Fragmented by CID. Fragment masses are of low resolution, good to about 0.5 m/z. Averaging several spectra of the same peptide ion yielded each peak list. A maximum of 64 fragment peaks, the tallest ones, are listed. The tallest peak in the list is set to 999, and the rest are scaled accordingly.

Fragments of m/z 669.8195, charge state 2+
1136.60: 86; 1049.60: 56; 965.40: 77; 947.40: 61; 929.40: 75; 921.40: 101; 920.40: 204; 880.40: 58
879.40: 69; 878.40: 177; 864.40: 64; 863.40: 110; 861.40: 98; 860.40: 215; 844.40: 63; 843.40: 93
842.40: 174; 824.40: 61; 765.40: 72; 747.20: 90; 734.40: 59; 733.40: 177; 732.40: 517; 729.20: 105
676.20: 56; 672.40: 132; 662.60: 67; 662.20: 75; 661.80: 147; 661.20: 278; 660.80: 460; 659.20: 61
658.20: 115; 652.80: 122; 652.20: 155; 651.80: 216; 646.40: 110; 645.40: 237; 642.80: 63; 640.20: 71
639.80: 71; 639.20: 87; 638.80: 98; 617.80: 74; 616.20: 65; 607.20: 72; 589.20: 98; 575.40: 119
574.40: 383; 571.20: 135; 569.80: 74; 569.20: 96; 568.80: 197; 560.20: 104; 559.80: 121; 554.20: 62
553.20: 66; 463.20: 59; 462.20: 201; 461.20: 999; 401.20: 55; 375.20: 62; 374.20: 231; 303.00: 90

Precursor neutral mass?
1337.624 Da, the result of (m/z minus 1.00728) times 2.

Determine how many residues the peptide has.
The peptide has 13 residues.

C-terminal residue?
R (arginine).

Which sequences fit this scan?
TTSEGMSALSAQR, very high

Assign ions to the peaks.
374.20: y3; 375.20: y3 13C; 401.20: b4-H2O; 461.20: y4; 462.20: y4 13C; 568.80: y11^2; 574.40: y5; 575.40: y5 13C; 589.20: b6-H2O; 607.20: b6; 645.40: y6; 646.40: y6 13C; 660.80: precursor-H2O^2; 676.20: b7-H2O; 732.40: y7; 733.40: y7 13C; 747.20: b8-H2O; 765.40: b8; 860.40: b9-H2O; 861.40: b9-H2O 13C; 863.40: y8; 864.40: y8 13C; 878.40: b9; 879.40: b9 13C; 920.40: y9; 921.40: y9 13C; 947.40: b10-H2O; 965.40: b10; 1049.60: y10; 1136.60: y11

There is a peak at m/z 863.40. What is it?
Assignment for m/z 863.40: y8, i.e. the last 8 residues (MSALSAQR), charge 1+.

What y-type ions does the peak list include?
y3, y4, y5, y6, y7, y8, y9, y10 and y11.